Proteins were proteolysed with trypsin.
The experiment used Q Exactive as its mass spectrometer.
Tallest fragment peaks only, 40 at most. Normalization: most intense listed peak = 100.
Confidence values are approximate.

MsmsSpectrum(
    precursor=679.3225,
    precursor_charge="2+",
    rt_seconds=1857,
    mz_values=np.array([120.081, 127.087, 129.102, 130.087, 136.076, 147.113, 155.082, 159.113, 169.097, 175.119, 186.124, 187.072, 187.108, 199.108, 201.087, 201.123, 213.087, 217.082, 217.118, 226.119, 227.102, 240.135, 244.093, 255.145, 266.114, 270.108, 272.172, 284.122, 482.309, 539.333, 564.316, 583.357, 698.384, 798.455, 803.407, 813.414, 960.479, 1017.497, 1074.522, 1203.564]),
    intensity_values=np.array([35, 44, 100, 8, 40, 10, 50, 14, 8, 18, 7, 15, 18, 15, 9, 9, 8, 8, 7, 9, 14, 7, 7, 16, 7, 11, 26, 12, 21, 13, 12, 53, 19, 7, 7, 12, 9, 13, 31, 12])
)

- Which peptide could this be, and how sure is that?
  GPEGGFDDTPIPR
Posterior probability: 99%

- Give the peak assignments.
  {"583.357": "y5", "155.082": "b2", "127.087": "a2", "120.081": "Imm-F", "1074.522": "y10", "272.172": "y2", "482.309": "y4", "698.384": "y6", "175.119": "y1", "255.145": "y2-NH3", "199.108": "int. TP", "187.072": "int. EG", "227.102": "int. PE", "1017.497": "y9", "1203.564": "y11", "284.122": "b3", "813.414": "y7", "960.479": "y8", "217.082": "int. DT", "244.093": "int. EGG", "266.114": "b3-H2O"}